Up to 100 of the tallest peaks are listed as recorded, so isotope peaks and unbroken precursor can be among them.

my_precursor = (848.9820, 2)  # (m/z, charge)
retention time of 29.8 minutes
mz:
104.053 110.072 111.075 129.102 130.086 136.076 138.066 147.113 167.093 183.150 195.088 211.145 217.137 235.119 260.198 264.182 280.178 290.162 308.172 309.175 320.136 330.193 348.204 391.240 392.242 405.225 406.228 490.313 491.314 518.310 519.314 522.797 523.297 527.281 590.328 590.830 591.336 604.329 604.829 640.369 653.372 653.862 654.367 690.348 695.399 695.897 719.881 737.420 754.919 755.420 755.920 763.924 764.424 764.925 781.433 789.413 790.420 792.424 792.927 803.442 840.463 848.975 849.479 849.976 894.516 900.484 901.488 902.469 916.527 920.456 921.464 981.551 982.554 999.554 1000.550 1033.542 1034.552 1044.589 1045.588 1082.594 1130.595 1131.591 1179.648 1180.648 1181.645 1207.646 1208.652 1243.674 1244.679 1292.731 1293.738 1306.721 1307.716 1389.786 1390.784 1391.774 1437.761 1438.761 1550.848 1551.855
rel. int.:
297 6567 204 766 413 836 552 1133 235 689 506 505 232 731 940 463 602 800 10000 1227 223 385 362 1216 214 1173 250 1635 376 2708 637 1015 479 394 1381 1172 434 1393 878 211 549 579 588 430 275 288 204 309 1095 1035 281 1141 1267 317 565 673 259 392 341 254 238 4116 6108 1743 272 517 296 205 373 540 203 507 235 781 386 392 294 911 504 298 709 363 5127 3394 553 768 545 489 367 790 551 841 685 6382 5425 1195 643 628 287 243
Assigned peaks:
| m/z | ion |
|---|---|
| 147.113 | y1 |
| 260.198 | y2 |
| 391.240 | y3 |
| 653.372 | y5 |
| 781.433 | y6 |
| 894.516 | y7 |
| 981.551 | y8 |
| 1082.594 | y9 |
| 1179.648 | y10 |
| 590.328 | y10 2+ |
| 1292.731 | y11 |
| 1389.786 | y12 |
| 695.399 | y12 2+ |
| 763.924 | y13 2+ |
| 308.172 | b3 |
| 405.225 | b4 |
| 518.310 | b5 |
| 803.442 | b8 |
| 916.527 | b9 |
| 1044.589 | b10 |
| 522.797 | b10 2+ |
| 1207.646 | b11 |
| 604.329 | b11 2+ |
| 1306.721 | b12 |
| 653.862 | b12 2+ |
| 1437.761 | b13 |
| 1550.848 | b14 |
| 129.102 | y1-H2O |
| 130.086 | y1-NH3 |
| 754.919 | y13-H2O 2+ |
| 290.162 | b3-H2O |
| 280.178 | a3 |
| 490.313 | a5 |
| 840.463 | precursor-NH3 2+ |
| 848.975 | precursor 2+ |
| 167.093 | internal-GH-CO |
| 183.150 | internal-PL-CO |
| 195.088 | internal-GH |
| 211.145 | internal-PL |
| 235.119 | internal-HP |
| 348.204 | internal-HPL |
| 527.281 | internal-PTSIQ |
| 690.348 | internal-PTSIQY |
| 104.053 | imm(M) |
| 110.072 | imm(H) |
| 136.076 | imm(Y) |
| 111.075 | imm(H) iso1 |
| 309.175 | b3 iso1 |
| 392.242 | y3 iso1 |
| 406.228 | b4 iso1 |
| 491.314 | a5 iso1 |
| 519.314 | b5 iso1 |
| 523.297 | b10 2+ iso1 |
| 590.830 | y10 2+ iso1 |
| 591.336 | y10 2+ iso2 |
| 604.829 | b11 2+ iso1 |
| 654.367 | b12 2+ iso1 |
| 695.897 | y12 2+ iso1 |
| 755.420 | y13-H2O 2+ iso1 |
| 755.920 | y13-H2O 2+ iso2 |
| 764.424 | y13 2+ iso1 |
| 764.925 | y13 2+ iso2 |
| 849.479 | precursor 2+ iso1 |
| 849.976 | precursor 2+ iso2 |
| 982.554 | y8 iso1 |
| 1045.588 | b10 iso1 |
| 1180.648 | y10 iso1 |
| 1181.645 | y10 iso2 |
| 1208.652 | b11 iso1 |
| 1293.738 | y11 iso1 |
| 1307.716 | b12 iso1 |
| 1390.784 | y12 iso1 |
| 1438.761 | b13 iso1 |
| 1551.855 | b14 iso1 |
Interpretation: IGHPLPTSIQYVMIK
Confidence in the match: almost certain, 99%
Also possible: none close
Molecular formula: C79H129N19O20S
Calculated monoisotopic mass: 1695.9382 Da
Cleavages seen: 13 of 14
Protein's organism: Methanococcus maripaludis
Observed mass: 1695.949 Da

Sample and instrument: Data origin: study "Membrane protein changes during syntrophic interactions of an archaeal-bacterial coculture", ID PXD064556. Species in the dataset: Nitratidesulfovibrio vulgaris str. Hildenborough and Methanococcus maripaludis S2. Conditions of this sample: treatment: monoculture; material: whole cells; medium: CCMA medium, anaerobic, 37 °C; time: stationary phase. Protease used: trypsin. For these measurements the instrument was Orbitrap Exploris 480 and fragmentation was done by HCD.